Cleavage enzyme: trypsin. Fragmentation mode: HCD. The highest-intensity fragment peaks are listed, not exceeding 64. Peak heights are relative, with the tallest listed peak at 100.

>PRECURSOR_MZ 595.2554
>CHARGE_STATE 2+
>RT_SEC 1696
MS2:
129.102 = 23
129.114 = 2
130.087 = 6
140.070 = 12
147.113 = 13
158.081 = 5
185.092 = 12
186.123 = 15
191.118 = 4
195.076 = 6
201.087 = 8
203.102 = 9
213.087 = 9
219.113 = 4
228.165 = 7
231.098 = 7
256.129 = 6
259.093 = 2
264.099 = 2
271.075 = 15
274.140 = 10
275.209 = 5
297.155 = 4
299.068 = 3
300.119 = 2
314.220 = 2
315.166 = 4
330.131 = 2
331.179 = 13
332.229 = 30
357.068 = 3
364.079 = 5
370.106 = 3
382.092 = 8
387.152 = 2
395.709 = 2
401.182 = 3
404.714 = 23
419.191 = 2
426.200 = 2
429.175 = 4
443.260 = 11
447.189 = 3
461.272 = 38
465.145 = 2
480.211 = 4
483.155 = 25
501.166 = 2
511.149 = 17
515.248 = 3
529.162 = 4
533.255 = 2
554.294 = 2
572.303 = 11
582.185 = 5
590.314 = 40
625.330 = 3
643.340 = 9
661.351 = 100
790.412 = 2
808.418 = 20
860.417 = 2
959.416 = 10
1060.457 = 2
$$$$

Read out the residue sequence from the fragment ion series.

The precursor has m/z 595.2554 and charge 2+, which gives a neutral mass of 1188.496 Da.

Series: y; read from: C-terminus; start: water plus a proton (19.018):
y1 147.113: +128.095 = K
y2 275.209: +128.096 = K
y3 332.229: +57.020 = G
y4 461.272: +129.043 = E
y5 590.314: +129.042 = E
y6 661.351: +71.037 = A
y7 808.418: +147.067 = F
y8 959.416: +150.998 = C(+47.98)
y9 1060.457: +101.041 = T
From the last y ion up to MH+: 129.05 = E

The b ladder begins at 1.007 (a proton) and is read from the N-terminus:
b2 231.098: +230.091 = possibly E + T, or M + V (order not shown)
b3 382.092: +150.994 = C(+47.98)
b4 529.162: +147.070 = F

The peptide in the match is ETC(triox)FAEEGKK, at 1188.497 Da by calculation.

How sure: 90%
Matched peaks: 661.35 -> y6+ | 590.31 -> y5+ | 461.27 -> y4+ | 332.23 -> y3+ | 404.71 -> y7++ | 129.10 -> y1-H2O+ | 808.42 -> y7+ | 511.15 -> b4-H2O+ | 186.12 -> GK internal | 271.08 -> C(triox)F-CO internal | 147.11 -> y1+ | 331.18 -> y6++ | 443.26 -> y4-H2O+ | 572.30 -> y5-H2O+ | 959.42 -> y8+ | 213.09 -> b2-H2O+ | 643.34 -> y6-H2O+ | 203.10 -> a2+ | 201.09 -> AE internal | 382.09 -> b3+ | 231.10 -> b2+ | 130.09 -> y1-NH3+ | 364.08 -> b3-H2O+ | 275.21 -> y2+ | 582.19 -> b5-H2O+ | 315.17 -> EGK internal | 297.16 -> EGK-H2O internal | 529.16 -> b4+ | 480.21 -> y8++ | 219.11 -> FA internal | 191.12 -> FA-CO internal | 299.07 -> C(triox)F internal | 370.11 -> C(triox)FA internal | 395.71 -> y7-H2O++ | 501.17 -> a4+ | 330.13 -> AEE internal | 314.22 -> y3-H2O+ | 259.09 -> EE internal | 790.41 -> y7-H2O+ | 387.15 -> AEEG internal | 1060.46 -> y9+